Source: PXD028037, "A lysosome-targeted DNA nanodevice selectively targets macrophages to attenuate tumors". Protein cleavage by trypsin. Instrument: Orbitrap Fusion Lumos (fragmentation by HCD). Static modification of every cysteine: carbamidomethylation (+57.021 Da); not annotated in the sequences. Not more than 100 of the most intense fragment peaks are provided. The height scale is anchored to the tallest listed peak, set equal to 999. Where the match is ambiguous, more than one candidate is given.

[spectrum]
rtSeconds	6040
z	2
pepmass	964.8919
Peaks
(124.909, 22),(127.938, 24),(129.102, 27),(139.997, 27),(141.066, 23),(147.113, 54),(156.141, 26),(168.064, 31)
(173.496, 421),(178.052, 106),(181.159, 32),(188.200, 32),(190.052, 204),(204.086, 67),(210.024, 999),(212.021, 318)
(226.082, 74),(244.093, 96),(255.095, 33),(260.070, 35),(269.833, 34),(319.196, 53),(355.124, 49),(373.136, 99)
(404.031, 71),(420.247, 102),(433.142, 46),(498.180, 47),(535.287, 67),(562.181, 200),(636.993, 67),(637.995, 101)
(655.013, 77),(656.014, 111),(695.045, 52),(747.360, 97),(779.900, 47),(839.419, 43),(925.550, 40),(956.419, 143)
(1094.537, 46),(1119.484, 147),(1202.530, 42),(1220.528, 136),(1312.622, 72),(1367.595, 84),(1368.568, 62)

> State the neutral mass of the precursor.
Applying (m/z − 1.00728) × 2 yields 1927.769 Da.

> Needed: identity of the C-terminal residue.
Lysine, symbol K.

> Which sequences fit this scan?
  (ac)-M(ox)ENEFTYEDYETTAK [99%]

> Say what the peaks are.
{"y1": 147.113, "y3": 319.196, "y4": 420.247, "y8": 956.419, "y9": 1119.484, "y10": 1220.528, "y11": 1367.595, "b1": 190.052, "b3": 433.142, "b4": 562.181, "y1-H2O": 129.102, "y10-H2O": 1202.530, "b2-CH4SO": 255.095, "b4-CH4SO": 498.180, "int. ENE-H2O": 355.124, "int. ENE": 373.136}